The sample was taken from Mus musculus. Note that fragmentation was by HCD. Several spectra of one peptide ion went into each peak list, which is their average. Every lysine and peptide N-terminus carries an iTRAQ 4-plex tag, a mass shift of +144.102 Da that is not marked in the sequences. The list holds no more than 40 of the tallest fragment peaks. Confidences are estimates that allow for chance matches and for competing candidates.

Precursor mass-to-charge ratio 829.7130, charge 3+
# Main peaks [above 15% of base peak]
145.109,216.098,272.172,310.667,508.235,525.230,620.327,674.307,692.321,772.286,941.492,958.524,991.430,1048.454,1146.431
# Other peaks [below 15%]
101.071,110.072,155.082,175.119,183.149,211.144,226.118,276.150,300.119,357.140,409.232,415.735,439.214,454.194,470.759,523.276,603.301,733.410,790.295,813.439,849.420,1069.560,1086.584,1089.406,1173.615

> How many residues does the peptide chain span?
It contains 21 residues.

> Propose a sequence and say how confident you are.
MYS[Phospho]PSPSDGPASQQPLPNHPR - probable; else MYSPS[Phospho]PSDGPASQQPLPNHPR - outside chance

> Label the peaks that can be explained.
{"y5": 620.327, "b3-H3PO4": 508.235, "y2": 272.172, "b5-H2O": 772.286, "y8": 958.524, "b9-H3PO4": 1048.454, "b8-H3PO4": 991.430, "b9": 1146.431, "whole tag": 145.109, "internal PSDGPA": 525.230, "internal SQ": 216.098, "y5++": 310.667, "b5-H3PO4": 692.321, "imm. Q": 101.071, "internal PL-CO": 183.149, "y10": 1173.615, "y6": 733.410, "b1": 276.150, "y9": 1086.584, "y3": 409.232, "b8": 1089.406, "y7-NH3": 813.439, "imm. H": 110.072, "b2": 439.214, "y5-NH3": 603.301, "y1": 175.119, "internal PSDG": 357.140, "b5": 790.295, "y7++": 415.735, "y16++": 849.420, "internal PSDGP": 454.194, "internal GP": 155.082, "y9-NH3": 1069.560, "internal PSD": 300.119, "internal PL": 211.144, "internal QP": 226.118, "y4": 523.276}

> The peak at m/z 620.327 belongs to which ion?
m/z 620.327 corresponds to y5, i.e. the last 5 residues (PNHPR), charge 1+.

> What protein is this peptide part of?
Protein transport protein Sec16A (Sec16a, E9QAT4), residues 1026 to 1046.